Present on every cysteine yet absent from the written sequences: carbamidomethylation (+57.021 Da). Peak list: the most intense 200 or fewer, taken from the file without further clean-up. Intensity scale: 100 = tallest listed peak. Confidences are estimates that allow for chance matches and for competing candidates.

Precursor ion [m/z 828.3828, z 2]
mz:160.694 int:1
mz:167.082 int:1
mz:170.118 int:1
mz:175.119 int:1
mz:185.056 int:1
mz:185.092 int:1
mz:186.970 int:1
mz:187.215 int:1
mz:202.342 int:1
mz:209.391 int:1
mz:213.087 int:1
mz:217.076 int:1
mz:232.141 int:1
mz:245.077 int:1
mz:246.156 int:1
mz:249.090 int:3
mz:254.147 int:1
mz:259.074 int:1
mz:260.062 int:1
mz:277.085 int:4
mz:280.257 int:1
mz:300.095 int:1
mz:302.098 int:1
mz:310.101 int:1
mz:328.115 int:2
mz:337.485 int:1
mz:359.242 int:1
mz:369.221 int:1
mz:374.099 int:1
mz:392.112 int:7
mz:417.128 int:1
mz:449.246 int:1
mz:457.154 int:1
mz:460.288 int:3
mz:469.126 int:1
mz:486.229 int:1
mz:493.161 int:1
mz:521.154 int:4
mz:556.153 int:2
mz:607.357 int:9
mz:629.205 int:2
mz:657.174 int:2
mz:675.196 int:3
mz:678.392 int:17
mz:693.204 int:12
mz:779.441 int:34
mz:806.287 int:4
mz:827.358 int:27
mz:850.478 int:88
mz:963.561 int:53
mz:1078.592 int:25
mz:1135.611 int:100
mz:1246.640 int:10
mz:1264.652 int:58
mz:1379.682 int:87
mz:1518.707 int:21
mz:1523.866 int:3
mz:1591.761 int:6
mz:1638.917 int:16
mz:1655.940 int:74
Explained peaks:
y1 175.12
y2 246.16
y3 359.24
y4 460.29
y5 607.36
y6 678.39
y7 779.44
y8 850.48
y9 963.56
y10 1078.59
y11 1135.61
y12 1264.65
y13 1379.68
b2 277.09
b3 392.11
b4 521.15
b6 693.20
b7 806.29
y12-H2O 1246.64
b2-CH4SO 213.09
b2-H2O 259.07
b3-CH4SO 328.12
b3-H2O 374.10
b4-CH4SO 457.15
b6-CH4SO 629.21
b6-H2O 675.20
a2 249.09
a4 493.16
int ED 245.08
int DEG 302.10
int DEGD 417.13
Candidate peptides:
1. M[+15.9949]EDEGDIATAFTLAR (0.99)
Mods: oxidation on M1 | Formula: C69H110N18O27S | Precursor mass error: +0.1 ppm | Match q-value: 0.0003

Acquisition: The analysed material came from Physcomitrium patens. Proteolysis was carried out with trypsin. Instrument = LTQ Orbitrap Velos.